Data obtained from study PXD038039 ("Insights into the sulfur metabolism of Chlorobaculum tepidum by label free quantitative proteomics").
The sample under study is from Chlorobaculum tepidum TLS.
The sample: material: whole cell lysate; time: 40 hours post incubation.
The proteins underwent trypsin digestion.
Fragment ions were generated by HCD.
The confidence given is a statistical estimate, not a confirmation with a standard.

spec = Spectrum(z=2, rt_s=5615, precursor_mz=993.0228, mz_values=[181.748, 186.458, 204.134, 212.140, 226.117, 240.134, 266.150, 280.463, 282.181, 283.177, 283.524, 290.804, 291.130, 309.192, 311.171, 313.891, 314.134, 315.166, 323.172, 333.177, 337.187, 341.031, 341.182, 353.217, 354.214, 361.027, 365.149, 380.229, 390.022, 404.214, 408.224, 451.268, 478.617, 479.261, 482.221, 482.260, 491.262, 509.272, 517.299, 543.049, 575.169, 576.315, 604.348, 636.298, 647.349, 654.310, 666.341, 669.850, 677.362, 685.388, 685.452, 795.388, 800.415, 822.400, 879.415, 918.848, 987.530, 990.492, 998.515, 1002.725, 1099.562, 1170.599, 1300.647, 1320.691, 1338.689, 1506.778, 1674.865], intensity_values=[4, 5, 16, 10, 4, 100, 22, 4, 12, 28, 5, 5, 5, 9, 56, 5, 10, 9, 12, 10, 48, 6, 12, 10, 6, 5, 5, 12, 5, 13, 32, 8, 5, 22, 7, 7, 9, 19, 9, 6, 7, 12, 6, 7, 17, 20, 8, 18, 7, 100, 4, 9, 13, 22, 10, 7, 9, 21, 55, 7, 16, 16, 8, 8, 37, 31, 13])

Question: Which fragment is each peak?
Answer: y7 685.388, b3 240.134, b4 311.171, y10 998.515, internal APAP 337.187, y14 1338.689, b5 408.224, y16 1506.778, a4 283.177, b6 479.261, internal PAP 266.150, internal PAPAAT 509.272, y14^2+ 669.850, b8 647.349, y12 1170.599, y2 204.134, y11 1099.562, y8 800.415, y18 1674.865, y4 404.214, internal PAL 282.181, internal PAAT 341.182, b7 576.315, a5 380.229, y3 333.177, a3 212.140, internal PALA 353.217, internal PTD 314.134, y5 517.299, b12 987.530, y3-H2O 315.166, b15 1300.647, a6 451.268, internal PALAE 482.260, internal PTDPA 482.221

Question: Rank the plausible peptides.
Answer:
#1 PAAAPAPAPAATPTDPALAEGK (very high, 99%)

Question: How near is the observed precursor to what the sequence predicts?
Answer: theoretical_mz=993.0206; error=+2.3 ppm.

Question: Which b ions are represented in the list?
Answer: b3, b4, b5, b6, b7, b8, b12 and b15.

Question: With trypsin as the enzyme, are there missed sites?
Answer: None were missed.